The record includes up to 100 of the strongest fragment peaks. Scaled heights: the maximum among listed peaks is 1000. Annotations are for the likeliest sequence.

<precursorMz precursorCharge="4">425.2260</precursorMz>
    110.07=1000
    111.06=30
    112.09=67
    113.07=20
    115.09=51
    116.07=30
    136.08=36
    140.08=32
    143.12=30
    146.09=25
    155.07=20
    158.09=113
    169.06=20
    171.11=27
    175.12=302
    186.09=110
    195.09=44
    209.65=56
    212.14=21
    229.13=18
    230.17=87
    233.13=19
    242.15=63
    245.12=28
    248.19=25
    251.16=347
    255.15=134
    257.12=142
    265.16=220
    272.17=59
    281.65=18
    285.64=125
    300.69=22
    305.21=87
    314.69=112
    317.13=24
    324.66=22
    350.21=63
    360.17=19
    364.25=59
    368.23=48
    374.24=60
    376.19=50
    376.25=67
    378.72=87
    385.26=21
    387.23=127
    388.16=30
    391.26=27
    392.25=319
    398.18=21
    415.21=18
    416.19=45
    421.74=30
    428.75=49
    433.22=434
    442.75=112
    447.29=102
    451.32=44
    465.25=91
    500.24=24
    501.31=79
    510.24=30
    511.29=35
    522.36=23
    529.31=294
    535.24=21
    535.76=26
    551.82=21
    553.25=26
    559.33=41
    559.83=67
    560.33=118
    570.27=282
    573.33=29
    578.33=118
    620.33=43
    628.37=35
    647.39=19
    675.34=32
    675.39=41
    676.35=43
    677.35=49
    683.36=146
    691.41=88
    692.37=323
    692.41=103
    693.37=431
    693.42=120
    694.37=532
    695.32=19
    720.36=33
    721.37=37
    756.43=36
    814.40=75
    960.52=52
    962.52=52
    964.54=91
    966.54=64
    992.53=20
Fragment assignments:
imm H 110.07
y5 433.22
b1 392.25
y1 175.12
b2 529.31
y6 570.27
b2^2+ 265.16
y7 683.36
internal-AGQ 257.12
y6^2+ 285.64
y1-NH3 158.09
b3^2+ 314.69
b6^2+ 442.75
internal-GQ 186.09
b5^2+ 378.72
whole tag 305.21
a2 501.31
y8 814.40
imm R-NH3 112.09
b4^2+ 350.21
a1 364.25
y4 376.19
y5-NH3 416.19
internal-HG 195.09
b5 756.43
b2-H2O 511.29
b3 628.37
internal-VA-CO 143.12
internal-AGQM 388.16
y2-NH3 245.12
internal-VA 171.11
y11^2+ 535.76
y6-NH3 553.25
y10^2+ 500.24
internal-GQM 317.13
y5-H2O 415.21
Match: [TMTpro]-SHVAGQMLHGGGSR, confident, 99%
Formula: C64[13C]7H117N23[15N]2O21S; Error: -0.2 ppm; Share of listed intensity explained: 51%; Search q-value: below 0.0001; Source protein: Carnitine O-acetyltransferase (CRAT, P43155); Organism: Homo sapiens; Observed mass: 1696.875 Da; Order not fixed by the main ion series: G11-S13

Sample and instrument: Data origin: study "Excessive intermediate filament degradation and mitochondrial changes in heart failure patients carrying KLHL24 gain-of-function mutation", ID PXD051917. This one is from Homo sapiens. Digested with trypsin. Mass spectrometer: Orbitrap Exploris 480. Fragmentation method: HCD.